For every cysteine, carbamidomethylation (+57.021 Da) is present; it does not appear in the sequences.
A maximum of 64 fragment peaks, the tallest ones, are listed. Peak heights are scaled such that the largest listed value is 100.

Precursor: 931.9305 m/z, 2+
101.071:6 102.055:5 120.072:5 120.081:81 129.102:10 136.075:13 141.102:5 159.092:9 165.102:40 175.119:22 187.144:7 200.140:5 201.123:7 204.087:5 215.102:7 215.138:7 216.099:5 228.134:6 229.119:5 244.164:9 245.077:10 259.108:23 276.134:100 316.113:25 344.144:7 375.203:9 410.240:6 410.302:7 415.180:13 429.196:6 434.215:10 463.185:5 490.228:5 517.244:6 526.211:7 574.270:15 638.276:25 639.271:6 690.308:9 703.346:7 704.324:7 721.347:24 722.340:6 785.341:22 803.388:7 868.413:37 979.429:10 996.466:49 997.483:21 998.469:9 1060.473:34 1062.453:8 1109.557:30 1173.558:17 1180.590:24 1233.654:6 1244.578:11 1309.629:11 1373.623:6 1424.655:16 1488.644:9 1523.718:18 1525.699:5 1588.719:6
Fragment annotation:
175.119: y1 +R
434.215: y3 +CV
638.276: y5 +GM[Oxidation]
785.341: y6 +F
1060.473: y8 +QF
1173.558: y9 +I
1244.578: y10 +A
1373.623: y11 +E
1488.644: y12 +D
276.134: b2 +FQ
375.203: b3 +V
490.228: b4 +D
690.308: b6 +EA
803.388: b7 +I
721.347: y6-CH4SO
868.413: y7-CH4SO
996.466: y8-CH4SO
1109.557: y9-CH4SO
1180.590: y10-CH4SO
1309.629: y11-CH4SO
1424.655: y12-CH4SO
1523.718: y13-CH4SO
259.108: b2-NH3
200.140: int. QV-CO
215.102: int. VD
228.134: int. QV
245.077: int. DE
316.113: int. DEA
344.144: int. VDE
415.180: int. VDEA
429.196: int. DEAI
101.071: immonium Q
102.055: immonium E
120.081: immonium F
Ranked matches:
  FQVDEAIQFFGM[Oxidation]CVR: 99%
Chemical formula: C83H123N21O24S2
Theoretical neutral mass: 1861.8491 Da
Intensity explained: 72%
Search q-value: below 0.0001

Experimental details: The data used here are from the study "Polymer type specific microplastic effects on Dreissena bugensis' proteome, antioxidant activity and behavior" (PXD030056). Derived from Dreissena rostriformis bugensis. The sample: material: digestive gland. Proteins were digested with trypsin. Instrument of acquisition: Q Exactive HF-X.